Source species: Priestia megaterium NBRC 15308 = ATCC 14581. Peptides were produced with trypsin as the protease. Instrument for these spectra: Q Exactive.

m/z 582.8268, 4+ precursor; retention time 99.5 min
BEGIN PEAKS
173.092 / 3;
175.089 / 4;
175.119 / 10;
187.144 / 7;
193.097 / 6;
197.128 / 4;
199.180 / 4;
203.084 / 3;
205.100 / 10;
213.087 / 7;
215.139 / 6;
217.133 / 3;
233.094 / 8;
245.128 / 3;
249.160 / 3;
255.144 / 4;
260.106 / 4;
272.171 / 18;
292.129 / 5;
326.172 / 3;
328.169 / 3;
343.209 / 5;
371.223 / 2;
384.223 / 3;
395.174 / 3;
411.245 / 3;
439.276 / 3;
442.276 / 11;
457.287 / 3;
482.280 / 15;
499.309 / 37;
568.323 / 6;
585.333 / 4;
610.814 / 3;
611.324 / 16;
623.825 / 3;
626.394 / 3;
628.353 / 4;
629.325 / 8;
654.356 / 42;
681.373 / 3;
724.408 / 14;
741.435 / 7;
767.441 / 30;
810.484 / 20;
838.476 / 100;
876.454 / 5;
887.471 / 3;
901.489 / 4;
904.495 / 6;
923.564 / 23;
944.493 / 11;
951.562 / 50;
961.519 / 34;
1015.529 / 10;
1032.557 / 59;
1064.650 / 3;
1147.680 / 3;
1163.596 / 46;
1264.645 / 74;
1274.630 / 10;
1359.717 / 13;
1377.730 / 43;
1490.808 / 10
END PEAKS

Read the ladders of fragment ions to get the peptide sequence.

Since the precursor at m/z 582.8268 has charge 4+, its neutral mass is 2327.278 Da.

From a start of water plus a proton (19.018), the y ions read from the C-terminal end:
y1 175.119: +156.101 = R
y2 272.171: +97.052 = P
y4 499.309: +227.138 = a gap, perhaps A + R, or L/I + N, or Q + V
y5 628.353: +129.044 = E
y6 741.435: +113.082 = L/I
y7 904.495: +163.060 = Y
y8 961.519: +57.024 = G
y9 1032.557: +71.038 = A
y10 1163.596: +131.039 = M
y11 1264.645: +101.049 = T
y12 1377.730: +113.085 = L/I
y13 1490.808: +113.078 = L/I
Taking the last y ion from MH+ leaves 837.48 = a gap (residues unknown)

b series, reading in from the N-terminus, initial value a proton (1.007):
b2 173.092: +172.085 = a gap, perhaps A + T
b4 442.276: +269.184 = a gap, perhaps L/I + R
b6 654.356: +212.080 = a gap, perhaps D + P
b7 767.441: +113.085 = L/I
b8 838.476: +71.035 = A
b9 951.562: +113.086 = L/I
b10 1064.650: +113.088 = L/I

Combined: [gap 172.085][gap 269.184][gap 212.080]LALLTMAGYLE[gap 227.138]PR. These steps give only the mass of each gap. I and L are not distinguished.

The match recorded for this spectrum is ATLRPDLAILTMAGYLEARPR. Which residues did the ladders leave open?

172.085 = AT (calculated 172.085)
269.184 = LR (calculated 269.185)
212.080 = PD (calculated 212.080)
227.138 = AR (calculated 227.138)
Whole peptide: calculated 2327.278 Da, measured 2327.278.

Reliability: 99%
Matched peaks: 173.092 = b2, 175.089 = internal MA-CO, 175.119 = y1, 187.144 = internal TL-CO, 197.128 = internal TL-H2O, 203.084 = internal MA, 205.100 = internal TM-CO, 213.087 = internal PD, 215.139 = internal TL, 233.094 = internal TM, 255.144 = y2-NH3, 260.106 = internal MAG, 272.171 = y2, 292.129 = internal AGY, 326.172 = internal PDL, 371.223 = y6^2+, 384.223 = b7^2+, 411.245 = y3-NH3, 442.276 = b4, 482.280 = y4-NH3, 499.309 = y4, 611.324 = y5-NH3, 623.825 = y11-H2O^2+, 628.353 = y5, 654.356 = b6, 724.408 = y6-NH3, 741.435 = y6, 767.441 = b7, 810.484 = a8, 838.476 = b8, 887.471 = y7-NH3, 904.495 = y7, 923.564 = a9, 944.493 = y8-NH3, 951.562 = b9, 961.519 = y8, 1015.529 = y9-NH3, 1032.557 = y9, 1064.650 = b10, 1147.680 = b11-H2O, 1163.596 = y10, 1264.645 = y11, 1359.717 = y12-H2O, 1377.730 = y12, 1490.808 = y13